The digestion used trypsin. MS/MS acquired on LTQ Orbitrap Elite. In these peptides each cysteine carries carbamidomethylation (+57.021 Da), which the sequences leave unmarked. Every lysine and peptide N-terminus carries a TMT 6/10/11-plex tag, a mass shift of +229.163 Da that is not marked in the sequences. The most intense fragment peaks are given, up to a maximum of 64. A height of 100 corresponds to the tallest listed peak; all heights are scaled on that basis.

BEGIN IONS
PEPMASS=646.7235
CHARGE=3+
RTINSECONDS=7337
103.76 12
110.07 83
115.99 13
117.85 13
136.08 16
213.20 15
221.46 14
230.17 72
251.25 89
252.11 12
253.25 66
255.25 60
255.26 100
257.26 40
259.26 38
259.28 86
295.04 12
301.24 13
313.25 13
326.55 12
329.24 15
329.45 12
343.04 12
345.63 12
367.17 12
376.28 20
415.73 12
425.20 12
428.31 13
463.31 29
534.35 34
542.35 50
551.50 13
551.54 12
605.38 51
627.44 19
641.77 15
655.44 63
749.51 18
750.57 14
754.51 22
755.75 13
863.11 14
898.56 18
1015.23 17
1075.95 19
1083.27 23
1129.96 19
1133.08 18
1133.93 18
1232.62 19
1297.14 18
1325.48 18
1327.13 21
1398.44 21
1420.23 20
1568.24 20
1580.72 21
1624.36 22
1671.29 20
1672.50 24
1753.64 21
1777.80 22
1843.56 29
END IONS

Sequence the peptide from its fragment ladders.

The precursor is at m/z 646.7235, its charge is 3+, and its neutral mass is 1937.149 Da.

In the y series, reading runs from the C-terminus and begins at water plus a proton (19.018):
y1 376.28: +357.26 = K(+229.16)
y2 463.31: +87.03 = S
y3 534.35: +71.04 = A
y4 605.38: +71.03 = A
Between the last y ion and the whole peptide (MH+): 1332.78 = an unassigned stretch

b series, read from the N-terminus, starting from a proton (1.007):
b1 329.24: +328.23 = V with the terminal +229.16
b2 428.31: +99.07 = V
b3 542.35: +114.04 = N
b4 655.44: +113.09 = L/I
b5 754.51: +99.07 = V
b7 898.56: +144.05 = possibly G + S (order not shown)

b 898.56 plus y 605.38 differs from the neutral mass plus two protons by 435.22 = an unassigned stretch

Together the steps give VVNLV<144.05><435.22>AASK, with each open stretch written as its mass. L = Leu or Ile.

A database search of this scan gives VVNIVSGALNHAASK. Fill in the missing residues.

SG accounts for the 144.05 gap (calc. 144.053).
ALNH accounts for the 435.22 gap (calc. 435.223).
Peptide mass: 1937.146 Da (calculated).

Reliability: 99%
Annotation: 110.07 -> immonium H; 230.17 -> whole tag; 301.24 -> a1; 329.24 -> b1; 367.17 -> int. HAAS; 376.28 -> y1; 428.31 -> b2; 463.31 -> y2; 534.35 -> y3; 542.35 -> b3; 605.38 -> y4; 627.44 -> a4; 655.44 -> b4; 754.51 -> b5; 898.56 -> b7